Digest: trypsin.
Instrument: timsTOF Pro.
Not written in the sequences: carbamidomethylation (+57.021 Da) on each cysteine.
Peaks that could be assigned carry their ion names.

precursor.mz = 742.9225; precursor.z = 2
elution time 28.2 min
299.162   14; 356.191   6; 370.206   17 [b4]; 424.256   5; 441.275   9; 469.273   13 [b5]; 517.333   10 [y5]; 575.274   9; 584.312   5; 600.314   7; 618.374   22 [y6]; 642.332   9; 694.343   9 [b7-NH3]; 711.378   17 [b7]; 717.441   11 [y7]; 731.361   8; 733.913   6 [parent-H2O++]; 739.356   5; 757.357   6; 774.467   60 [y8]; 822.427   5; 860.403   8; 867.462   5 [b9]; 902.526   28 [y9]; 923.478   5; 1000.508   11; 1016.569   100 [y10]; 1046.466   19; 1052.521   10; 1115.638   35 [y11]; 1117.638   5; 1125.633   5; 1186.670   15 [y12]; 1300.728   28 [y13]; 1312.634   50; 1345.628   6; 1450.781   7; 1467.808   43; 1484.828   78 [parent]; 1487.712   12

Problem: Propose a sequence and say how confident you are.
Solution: ALNAVNQGVTSLGIK
Chance of being right: 99%
Other contenders: n/a

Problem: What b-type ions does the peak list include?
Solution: b4, b5, b7 and b9.

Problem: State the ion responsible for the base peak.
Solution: m/z 1016.569 is identified as y10, representing the last 10 residues (NQGVTSLGIK), charge 1+.

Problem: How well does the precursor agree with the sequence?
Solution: The computed m/z is 742.9252; the error is therefore -3.6 ppm.